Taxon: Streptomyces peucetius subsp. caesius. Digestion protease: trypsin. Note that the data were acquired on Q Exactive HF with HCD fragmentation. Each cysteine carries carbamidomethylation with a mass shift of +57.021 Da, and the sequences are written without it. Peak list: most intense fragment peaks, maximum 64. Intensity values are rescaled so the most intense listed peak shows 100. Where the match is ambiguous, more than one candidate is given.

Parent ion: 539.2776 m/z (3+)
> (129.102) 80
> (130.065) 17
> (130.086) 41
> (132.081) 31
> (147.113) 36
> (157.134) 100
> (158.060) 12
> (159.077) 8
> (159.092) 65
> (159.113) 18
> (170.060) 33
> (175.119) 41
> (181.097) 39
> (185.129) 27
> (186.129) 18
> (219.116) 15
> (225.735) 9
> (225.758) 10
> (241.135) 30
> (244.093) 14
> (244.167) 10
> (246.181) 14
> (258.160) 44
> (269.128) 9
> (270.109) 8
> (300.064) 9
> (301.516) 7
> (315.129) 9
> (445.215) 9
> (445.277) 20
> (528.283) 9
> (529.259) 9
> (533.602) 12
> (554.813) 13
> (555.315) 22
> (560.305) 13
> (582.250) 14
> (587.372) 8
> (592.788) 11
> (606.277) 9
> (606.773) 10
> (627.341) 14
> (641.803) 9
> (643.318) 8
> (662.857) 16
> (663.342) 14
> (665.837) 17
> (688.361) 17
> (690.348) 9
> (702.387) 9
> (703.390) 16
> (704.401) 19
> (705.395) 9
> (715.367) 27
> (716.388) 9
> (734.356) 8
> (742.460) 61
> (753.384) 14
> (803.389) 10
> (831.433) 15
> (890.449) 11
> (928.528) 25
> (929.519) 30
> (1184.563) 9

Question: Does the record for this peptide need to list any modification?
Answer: Yes - deamidation on N8.

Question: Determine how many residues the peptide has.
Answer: It contains 16 residues.

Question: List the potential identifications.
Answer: WVGRGEKN(deam)GADGAAVK (98%)

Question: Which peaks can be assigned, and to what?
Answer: 147.11 y1, 246.18 y2, 159.11 y3^2, 445.28 y5, 560.31 y6, 688.36 y8, 803.39 y9, 665.84 y14^2, 715.37 y15^2, 129.10 y1-18, 130.09 y1-17, 241.14 b4-18^2, 606.28 b12-17^2, 258.16 a2, 533.60 p-17^3, 244.09 internal-N(deam)GA, 315.13 internal-ADGA, 159.09 imm(W)